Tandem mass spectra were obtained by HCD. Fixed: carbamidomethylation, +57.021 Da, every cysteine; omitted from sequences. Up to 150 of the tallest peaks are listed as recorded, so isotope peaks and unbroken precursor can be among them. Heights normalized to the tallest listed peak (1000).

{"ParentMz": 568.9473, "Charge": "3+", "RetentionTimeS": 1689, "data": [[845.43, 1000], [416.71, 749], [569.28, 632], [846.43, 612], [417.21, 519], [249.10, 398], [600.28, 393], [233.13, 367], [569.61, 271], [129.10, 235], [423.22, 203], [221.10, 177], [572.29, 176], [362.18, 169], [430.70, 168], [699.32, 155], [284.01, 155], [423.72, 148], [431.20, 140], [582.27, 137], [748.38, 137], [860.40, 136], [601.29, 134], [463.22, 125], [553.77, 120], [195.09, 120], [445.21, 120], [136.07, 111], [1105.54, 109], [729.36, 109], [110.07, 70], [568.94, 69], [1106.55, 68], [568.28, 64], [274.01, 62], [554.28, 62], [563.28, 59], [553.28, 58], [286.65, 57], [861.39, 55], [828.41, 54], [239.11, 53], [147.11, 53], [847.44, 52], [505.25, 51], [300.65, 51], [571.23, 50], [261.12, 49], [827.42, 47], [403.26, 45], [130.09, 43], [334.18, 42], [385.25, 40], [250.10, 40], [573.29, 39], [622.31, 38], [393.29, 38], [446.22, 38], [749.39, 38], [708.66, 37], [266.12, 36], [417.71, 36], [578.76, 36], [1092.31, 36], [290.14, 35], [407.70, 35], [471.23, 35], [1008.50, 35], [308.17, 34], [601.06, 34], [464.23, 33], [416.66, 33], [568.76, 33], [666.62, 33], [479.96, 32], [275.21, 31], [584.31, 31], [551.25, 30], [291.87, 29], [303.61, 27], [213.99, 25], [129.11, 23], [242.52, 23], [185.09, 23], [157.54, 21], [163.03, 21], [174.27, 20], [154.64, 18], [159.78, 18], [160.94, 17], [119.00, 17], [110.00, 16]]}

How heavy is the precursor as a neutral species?
1703.820 Da [(m/z − 1.00728) × 3].

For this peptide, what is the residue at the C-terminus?
It is lysine (K).

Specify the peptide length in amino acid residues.
It has 14 residues.

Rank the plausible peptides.
[Gln->pyro-Glu]-QHLTHPYPSEEQKK
ID confidence: near certain

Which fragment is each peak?
imm H: 110.07
y1-18: 129.10
y1-17: 130.09
imm Y: 136.07
y1: 147.11
internal PS: 185.09
a2: 221.10
internal PY-28: 233.13
internal TH: 239.11
b2: 249.10
b2 iso1: 250.10
internal PY: 261.12
y2: 275.21
b5(2+): 300.65
a3: 334.18
b3: 362.18
y3-18: 385.25
y3: 403.26
y7(2+): 423.22
y7(2+) iso1: 423.72
b7(2+): 430.70
b7(2+) iso1: 431.20
b4-18: 445.21
b4-18 iso1: 446.22
b4: 463.22
b4 iso1: 464.23
y9(2+): 553.28
prec-17(3+): 563.28
prec(3+): 568.94
internal PSEEQ: 571.23
a5: 572.29
a5 iso1: 573.29
b5-18: 582.27
b5: 600.28
b5 iso1: 601.29
internal PSEEQK: 699.32
y6: 748.38
y7-18: 827.42
y7-17: 828.41
y7: 845.43
y7 iso1: 846.43
y7 iso2: 847.44
b7: 860.40
y8: 1008.50
y9: 1105.54

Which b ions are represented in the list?
b2, b3, b4, b5 and b7.

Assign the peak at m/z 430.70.
The identity of the m/z 430.70 peak is b7(2+): the first 7 residues (QHLTHPY), charge 2+.

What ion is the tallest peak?
You are looking at y7 at m/z 845.43, which corresponds to the last 7 residues (PSEEQKK), charge 1+.

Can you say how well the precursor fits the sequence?
Calc. m/z 568.9495, error -3.9 ppm.